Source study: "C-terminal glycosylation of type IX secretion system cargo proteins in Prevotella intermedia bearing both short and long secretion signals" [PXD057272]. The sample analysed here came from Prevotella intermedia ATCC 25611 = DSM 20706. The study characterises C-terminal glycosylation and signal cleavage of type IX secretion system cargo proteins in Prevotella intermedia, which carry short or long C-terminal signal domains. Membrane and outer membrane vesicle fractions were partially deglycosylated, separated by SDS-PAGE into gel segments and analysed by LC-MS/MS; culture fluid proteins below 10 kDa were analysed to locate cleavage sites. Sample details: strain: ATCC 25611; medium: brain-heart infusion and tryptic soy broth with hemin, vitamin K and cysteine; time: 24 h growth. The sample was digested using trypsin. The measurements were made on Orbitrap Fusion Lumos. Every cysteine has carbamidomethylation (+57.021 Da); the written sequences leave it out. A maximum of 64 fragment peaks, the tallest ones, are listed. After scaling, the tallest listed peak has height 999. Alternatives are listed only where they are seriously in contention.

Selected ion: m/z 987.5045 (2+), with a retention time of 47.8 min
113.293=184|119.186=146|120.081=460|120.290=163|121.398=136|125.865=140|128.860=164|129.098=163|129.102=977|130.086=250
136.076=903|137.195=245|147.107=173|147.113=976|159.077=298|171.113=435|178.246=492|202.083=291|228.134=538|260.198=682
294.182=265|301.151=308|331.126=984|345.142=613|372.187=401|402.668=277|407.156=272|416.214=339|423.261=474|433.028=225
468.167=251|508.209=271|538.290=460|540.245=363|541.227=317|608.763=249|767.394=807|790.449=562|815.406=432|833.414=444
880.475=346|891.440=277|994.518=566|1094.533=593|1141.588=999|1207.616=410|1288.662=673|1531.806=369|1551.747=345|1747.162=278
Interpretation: TGGDLNKFFNITQDYLK - confident, 99%
Precursor error: +2.5 ppm
Intensity explained: 69%
Observed mass: 1972.994 Da
Labelled peaks: 147.113 (y1 +K); 260.198 (y2 +L); 423.261 (y3 +Y); 538.290 (y4 +D); 767.394 (y6 +TQ); 880.475 (y7 +I); 994.518 (y8 +N); 1141.588 (y9 +F); 1288.662 (y10 +F); 159.077 (b2 +TG); 331.126 (b4 +GD); 833.414 (b8); 1094.533 (b10 +FN); 1207.616 (b11 +I); 1551.747 (b14 +TQD); 129.102 (y1-18); 130.086 (y1-17); 540.245 (b6-18); 541.227 (b6-17); 815.406 (b8-18); 228.134 (LN internal); 345.142 (TQD internal); 407.156 (QDY internal); 508.209 (TQDY internal); 120.081 (imm. F); 136.076 (imm. Y)